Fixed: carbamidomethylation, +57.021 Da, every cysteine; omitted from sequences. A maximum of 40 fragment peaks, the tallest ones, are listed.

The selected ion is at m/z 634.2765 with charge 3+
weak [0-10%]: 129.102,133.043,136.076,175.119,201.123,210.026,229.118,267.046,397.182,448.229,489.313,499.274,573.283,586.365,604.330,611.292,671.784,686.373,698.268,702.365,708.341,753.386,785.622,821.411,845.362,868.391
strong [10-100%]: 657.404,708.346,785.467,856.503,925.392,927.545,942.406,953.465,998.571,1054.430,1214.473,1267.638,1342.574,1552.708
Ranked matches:
#1 TSCPLKCEGCPYSWR | 99%
Molecular formula: C80H121N23O25S3
Monoisotopic mass: 1899.8066 Da
Precursor mass error: +0.6 ppm
Matched intensity: 49%
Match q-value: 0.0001
Protein's organism: Chlamydomonas reinhardtii
Precursor neutral mass: 1899.808 Da
Order taken from the database: T1-C3, P4-L5, S13-W14
Labelled peaks:
ion	m/z
Imm-C(cam)	133.043
Imm-Y	136.076
y1	175.119
y3	448.229
y4	611.292
y10²⁺	671.784
y5	708.346
y6	868.391
y7	925.392
y8	1054.430
y9	1214.473
y10	1342.574
y12	1552.708

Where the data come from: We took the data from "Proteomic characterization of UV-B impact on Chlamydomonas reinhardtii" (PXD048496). Sample source (organism): Chlamydomonas reinhardtii. Recorded for this sample: material: cells, membrane-enriched pellet; treatment: control (UV-B blocked); time: 16 h; medium: High Salt Medium. The proteins were cleaved with trypsin. Recorded on Q Exactive HF.